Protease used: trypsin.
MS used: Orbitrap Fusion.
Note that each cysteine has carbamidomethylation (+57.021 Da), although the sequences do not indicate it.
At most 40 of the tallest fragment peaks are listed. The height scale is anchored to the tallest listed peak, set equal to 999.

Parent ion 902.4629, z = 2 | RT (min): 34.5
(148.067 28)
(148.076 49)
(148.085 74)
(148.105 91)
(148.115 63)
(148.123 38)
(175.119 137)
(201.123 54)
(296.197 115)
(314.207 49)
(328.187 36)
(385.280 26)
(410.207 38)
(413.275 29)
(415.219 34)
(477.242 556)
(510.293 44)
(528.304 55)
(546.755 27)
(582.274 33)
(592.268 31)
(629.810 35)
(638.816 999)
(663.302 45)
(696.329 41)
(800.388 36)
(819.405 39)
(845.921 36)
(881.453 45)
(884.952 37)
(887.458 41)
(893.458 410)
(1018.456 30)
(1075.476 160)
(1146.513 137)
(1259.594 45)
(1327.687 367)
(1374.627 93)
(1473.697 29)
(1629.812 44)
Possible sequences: {"ISLVDLAGSERADSSGAR": 0.99}
Modified residues: none; Backbone bonds with an ion: 12 of 17; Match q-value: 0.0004; From protein: Kinesin-like protein KIF1C (KIF1C, O43896); Residues: 244-261; Taxon: Homo sapiens; Measured neutral mass: 1802.911 Da
Interpreted peaks: y1 +R at 175.119; y5 at 477.242; y6 +D at 592.268; y7 +A at 663.302; y8 +R at 819.405; y11++ +GSE at 546.755; y12++ +A at 582.274; y13++ +L at 638.816; y14++ +D at 696.329; y17++ +SLV at 845.921; b2 +IS at 201.123; b3 +L at 314.207; b4 +V at 413.275; b5 +D at 528.304; b13 at 1327.687; b17 at 1629.812; y10-NH3 at 1018.456; y11-NH3 at 1075.476; y12-NH3 at 1146.513; y13-NH3 at 1259.594; y13-H2O++ at 629.810; y14-NH3 at 1374.627; y15-NH3 at 1473.697; b3-H2O at 296.197; b5-H2O at 510.293; a4 at 385.280; parent-H2O++ at 893.458; int LVD at 328.187; int SLVD at 415.219